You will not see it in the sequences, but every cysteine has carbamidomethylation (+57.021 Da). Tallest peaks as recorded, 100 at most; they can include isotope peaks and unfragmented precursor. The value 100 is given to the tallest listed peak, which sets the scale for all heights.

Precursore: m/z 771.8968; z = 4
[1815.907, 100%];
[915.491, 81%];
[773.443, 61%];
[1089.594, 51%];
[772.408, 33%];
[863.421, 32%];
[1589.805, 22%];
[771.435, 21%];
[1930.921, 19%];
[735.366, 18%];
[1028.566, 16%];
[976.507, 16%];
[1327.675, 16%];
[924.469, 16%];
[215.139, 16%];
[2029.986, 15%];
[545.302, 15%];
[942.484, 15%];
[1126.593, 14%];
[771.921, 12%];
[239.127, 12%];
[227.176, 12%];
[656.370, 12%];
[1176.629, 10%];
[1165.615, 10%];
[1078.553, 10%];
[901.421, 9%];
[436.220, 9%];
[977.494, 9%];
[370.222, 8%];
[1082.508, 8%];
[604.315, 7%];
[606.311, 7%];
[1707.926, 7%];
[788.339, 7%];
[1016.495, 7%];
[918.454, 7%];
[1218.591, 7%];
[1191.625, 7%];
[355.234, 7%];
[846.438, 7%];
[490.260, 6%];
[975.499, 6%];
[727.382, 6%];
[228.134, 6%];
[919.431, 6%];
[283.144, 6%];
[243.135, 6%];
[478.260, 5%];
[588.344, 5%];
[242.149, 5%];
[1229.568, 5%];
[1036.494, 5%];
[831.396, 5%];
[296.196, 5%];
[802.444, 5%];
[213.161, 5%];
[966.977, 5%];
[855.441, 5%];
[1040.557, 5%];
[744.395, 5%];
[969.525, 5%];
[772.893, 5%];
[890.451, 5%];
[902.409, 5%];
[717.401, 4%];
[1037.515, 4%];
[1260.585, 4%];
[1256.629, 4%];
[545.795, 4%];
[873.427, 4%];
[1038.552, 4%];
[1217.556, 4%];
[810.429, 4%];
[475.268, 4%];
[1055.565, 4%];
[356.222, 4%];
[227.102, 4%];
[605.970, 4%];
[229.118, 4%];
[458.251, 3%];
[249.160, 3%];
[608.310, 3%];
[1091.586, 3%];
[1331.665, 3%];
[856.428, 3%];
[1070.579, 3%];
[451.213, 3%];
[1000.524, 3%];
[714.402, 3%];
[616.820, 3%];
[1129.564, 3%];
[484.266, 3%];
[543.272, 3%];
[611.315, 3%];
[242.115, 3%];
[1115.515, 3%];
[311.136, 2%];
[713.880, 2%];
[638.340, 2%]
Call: LLEAQTATGGIVDPEYNFHLPTEIATQR (0.99)
PTMs: none
Bond coverage: 15 of 27
From protein: Plectin isoform X1 (plecb, A0A8M9PDC8)
Protein's organism: Danio rerio
Observed mass: 3083.558 Da
Order not shown by the fragments: A4-T6, A7-G10, P14-E15, N17-F18, P21-T22, A25-R28
Peak assignments: 213.161 internal-IV, 215.139 internal-LE-CO, 227.102 internal-PE, 227.176 b2, 228.134 internal-GGI, 243.135 internal-LE, 356.222 b3, 458.251 y8++, 475.268 y4, 588.344 y5, 605.970 y15+++, 638.340 b6-H2O, 656.370 b6, 713.880 y12++, 717.401 y6, 788.339 internal-PEYNFH, 810.429 b8-H2O, 915.491 y8, 924.469 b10-H2O, 942.484 b10, 1028.566 y9, 1038.552 b11-NH3, 1055.565 b11, 1165.615 y10, 1256.629 y23-H2O++, 1589.805 y13, 1815.907 y15, 1930.921 y16, 2029.986 y17

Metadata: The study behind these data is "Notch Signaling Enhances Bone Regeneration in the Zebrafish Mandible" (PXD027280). The sample is from Danio rerio. Sample details: material: regenerating mandible tissue. The proteins had been digested by trypsin. Instrument used: Q Exactive HF. Fragments with a clear isotope pattern were recalculated as singly charged ions.